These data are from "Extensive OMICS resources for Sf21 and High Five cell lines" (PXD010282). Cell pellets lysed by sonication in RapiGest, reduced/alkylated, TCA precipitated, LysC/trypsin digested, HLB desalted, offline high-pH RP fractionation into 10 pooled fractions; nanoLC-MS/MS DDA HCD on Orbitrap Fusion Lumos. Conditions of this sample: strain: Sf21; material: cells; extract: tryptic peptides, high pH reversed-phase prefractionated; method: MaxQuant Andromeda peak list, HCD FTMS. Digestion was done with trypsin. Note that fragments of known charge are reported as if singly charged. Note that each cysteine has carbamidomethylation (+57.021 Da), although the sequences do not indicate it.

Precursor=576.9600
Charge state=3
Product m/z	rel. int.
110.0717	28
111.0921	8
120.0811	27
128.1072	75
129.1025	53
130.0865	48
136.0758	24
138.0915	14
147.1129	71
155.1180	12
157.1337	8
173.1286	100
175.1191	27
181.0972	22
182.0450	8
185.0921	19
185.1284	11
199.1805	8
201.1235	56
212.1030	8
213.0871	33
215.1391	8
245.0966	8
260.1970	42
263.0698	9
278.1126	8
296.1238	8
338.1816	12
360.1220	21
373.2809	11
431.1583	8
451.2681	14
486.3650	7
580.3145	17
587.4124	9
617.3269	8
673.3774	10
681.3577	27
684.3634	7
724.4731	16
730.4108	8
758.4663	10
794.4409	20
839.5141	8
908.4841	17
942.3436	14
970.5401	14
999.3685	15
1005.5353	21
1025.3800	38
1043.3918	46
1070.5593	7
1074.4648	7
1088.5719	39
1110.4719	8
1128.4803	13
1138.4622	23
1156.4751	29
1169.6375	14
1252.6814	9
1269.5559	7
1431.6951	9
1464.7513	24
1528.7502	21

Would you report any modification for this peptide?
Modified: yes (oxidation on M5).

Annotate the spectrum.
[(147.1129, "y1"), (260.1970, "y2"), (373.2809, "y3"), (486.3650, "y4"), (587.4124, "y5"), (724.4731, "y6"), (970.5401, "y8"), (1169.6375, "y10"), (1431.6951, "y12"), (1528.7502, "y13"), (201.1235, "b2"), (129.1025, "y1-H2O"), (130.0865, "y1-NH3"), (1464.7513, "y13-CH4SO"), (173.1286, "a2"), (360.1220, "internal PDM(ox)"), (431.1583, "internal PDM(ox)A"), (110.0717, "immonium H")]

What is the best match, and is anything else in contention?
{"VTPDM(ox)AQMDHTLIIK": "99%"}

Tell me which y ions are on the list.
y1, y2, y3, y4, y5, y6, y8, y10, y12 and y13.

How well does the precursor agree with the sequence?
We calculate m/z 576.9602, so the error is -0.3 ppm.

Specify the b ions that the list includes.
b2.